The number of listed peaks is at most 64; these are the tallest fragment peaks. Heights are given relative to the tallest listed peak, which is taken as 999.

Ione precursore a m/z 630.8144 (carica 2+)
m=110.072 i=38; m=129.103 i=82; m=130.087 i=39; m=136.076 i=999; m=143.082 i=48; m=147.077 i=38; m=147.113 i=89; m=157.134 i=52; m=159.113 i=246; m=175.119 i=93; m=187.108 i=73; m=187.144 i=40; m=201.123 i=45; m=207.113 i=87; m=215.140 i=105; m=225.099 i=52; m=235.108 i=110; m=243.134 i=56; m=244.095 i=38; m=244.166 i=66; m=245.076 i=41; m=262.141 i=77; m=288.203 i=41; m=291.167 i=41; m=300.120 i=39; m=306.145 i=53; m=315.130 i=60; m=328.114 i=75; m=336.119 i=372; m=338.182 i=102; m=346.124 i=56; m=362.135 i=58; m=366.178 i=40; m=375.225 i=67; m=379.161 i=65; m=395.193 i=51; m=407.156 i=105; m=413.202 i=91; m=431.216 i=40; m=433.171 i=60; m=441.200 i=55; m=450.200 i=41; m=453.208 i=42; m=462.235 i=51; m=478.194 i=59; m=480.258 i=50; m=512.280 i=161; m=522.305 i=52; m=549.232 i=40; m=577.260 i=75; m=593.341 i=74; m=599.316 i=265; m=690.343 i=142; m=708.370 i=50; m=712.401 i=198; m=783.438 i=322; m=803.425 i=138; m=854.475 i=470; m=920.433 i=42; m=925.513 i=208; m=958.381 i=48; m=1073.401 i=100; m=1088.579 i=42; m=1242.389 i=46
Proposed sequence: GDYAAAISHLDK
Match confidence: confident
Formula: C55H85N15O19
Monoisotopic mass: 1259.6146 Da
Mass error: -0.3 ppm
Explained intensity: 64%
Bond coverage: 10 of 11
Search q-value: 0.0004
Protein: SGT1 protein (SMACR_03192, A0A8S9A196)
Location: 17-28
Measured neutral mass: 1259.614 Da
Order not shown by the fragments: G1-D2
Peak annotations: imm(H) 110.072, y1-H2O 129.103, y1-NH3 130.087, imm(Y) 136.076, int(AA) 143.082, y1 147.113, int(IS) 201.123, int(YA-CO) 207.113, int(SH) 225.099, int(YA) 235.108, y2 262.141, int(YAA) 306.145, b3 336.119, int(ISH) 338.182, int(HLD) 366.178, y3 375.225, a4 379.161, b4 407.156, a5 450.200, int(SHLD) 453.208, b5 478.194, y4 512.280, b6 549.232, y5 599.316, y6 712.401, y7 783.438, y8 854.475, y9 925.513, y10 1088.579

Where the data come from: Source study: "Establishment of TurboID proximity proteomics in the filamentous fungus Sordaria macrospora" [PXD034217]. Sample: Sordaria macrospora. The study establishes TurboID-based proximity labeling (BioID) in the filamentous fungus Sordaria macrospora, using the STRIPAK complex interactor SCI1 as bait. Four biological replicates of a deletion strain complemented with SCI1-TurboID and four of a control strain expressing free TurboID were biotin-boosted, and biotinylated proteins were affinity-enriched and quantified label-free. Conditions of this sample: material: mycelium; medium: Sordaria Westergaard's medium with 50 nM biotin and 40 mg/L arginine; time: 4 days growth; treatment: biotin boost 10 µM, 30 min; extract: biotin affinity purification (Strep-Tactin). Peptides were generated by digestion with trypsin. Which instrument? Q Exactive HF. The software merged each recognised isotope cluster into one peak at charge 1.